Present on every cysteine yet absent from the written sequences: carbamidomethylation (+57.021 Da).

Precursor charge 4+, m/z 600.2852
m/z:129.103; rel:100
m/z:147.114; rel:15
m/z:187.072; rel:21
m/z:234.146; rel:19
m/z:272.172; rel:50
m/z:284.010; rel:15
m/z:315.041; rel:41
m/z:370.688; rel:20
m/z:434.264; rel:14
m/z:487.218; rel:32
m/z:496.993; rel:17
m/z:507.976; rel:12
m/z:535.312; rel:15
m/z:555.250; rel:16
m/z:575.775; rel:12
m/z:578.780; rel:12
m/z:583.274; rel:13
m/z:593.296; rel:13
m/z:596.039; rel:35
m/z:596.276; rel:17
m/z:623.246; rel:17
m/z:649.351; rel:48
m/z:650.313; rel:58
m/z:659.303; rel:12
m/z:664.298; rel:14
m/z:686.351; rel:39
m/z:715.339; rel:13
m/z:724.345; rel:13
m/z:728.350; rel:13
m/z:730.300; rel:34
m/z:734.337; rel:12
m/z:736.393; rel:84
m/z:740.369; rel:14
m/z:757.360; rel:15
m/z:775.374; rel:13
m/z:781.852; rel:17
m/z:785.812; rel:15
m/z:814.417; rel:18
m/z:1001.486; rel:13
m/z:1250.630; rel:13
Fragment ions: y1 +K at 147.114 | y2 +S at 234.146 | y4 +SI at 434.264 | y5 +T at 535.312 | y6 +N at 649.351 | y7 +S at 736.393 | b4 at 487.218 | b10(2+) at 593.296 | b11(2+) +N at 650.313 | y1-H2O at 129.103 | b5-NH3 at 583.274
Best match: KEDNIQAKEENM(ox)DTSNTSISK
Match probability: 99%
Also possible: none
Modified residues: oxidation on M12 | Elemental formula: C95H160N28O42S | Theoretical neutral mass: 2397.0966 Da | Mass error: +6.3 ppm | Explained intensity: 43% | Source protein: La-related protein 7 (LARP7, Q4G0J3) | Protein positions: 230-250 | Protein's organism: Homo sapiens | Measured neutral mass: 2397.112 Da

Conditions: Sample organism: Homo sapiens. Proteins were proteolysed with trypsin. Peptide fragmentation: HCD.